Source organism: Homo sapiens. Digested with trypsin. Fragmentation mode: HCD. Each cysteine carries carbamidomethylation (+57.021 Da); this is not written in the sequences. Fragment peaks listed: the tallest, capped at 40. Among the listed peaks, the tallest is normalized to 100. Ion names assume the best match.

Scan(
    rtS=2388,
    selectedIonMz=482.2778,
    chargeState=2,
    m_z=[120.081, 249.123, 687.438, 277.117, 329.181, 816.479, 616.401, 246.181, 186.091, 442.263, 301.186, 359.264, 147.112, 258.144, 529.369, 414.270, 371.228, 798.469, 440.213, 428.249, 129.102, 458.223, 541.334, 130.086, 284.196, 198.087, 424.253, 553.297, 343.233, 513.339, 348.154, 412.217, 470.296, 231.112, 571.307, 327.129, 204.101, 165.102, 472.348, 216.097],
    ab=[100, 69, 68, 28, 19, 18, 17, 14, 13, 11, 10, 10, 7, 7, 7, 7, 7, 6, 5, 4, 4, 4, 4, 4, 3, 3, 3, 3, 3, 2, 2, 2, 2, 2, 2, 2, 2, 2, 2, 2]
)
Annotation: 147.112 is y1, 246.181 is y2, 359.264 is y3, 472.348 is y4, 529.369 is y5, 616.401 is y6, 687.438 is y7, 816.479 is y8, 277.117 is b2, 348.154 is b3, 129.102 is y1-18, 130.086 is y1-17, 798.469 is y8-18, 249.123 is a2, 198.087 is int ASG-18, 216.097 is int ASG, 258.144 is int SGL, 284.196 is int GLI, 329.181 is int ASGL, 371.228 is int SGLI, 120.081 is immonium F
Ranked matches:
- FQ[Deamidated]ASGLIVK [almost certain, 99%]
Monoisotopic mass: 962.5437 Da | Precursor error: -2.7 ppm | Matched intensity: 82% | From protein: Activating signal cointegrator 1 complex subunit 1 (ASCC1, Q8N9N2) | Protein positions: 289-297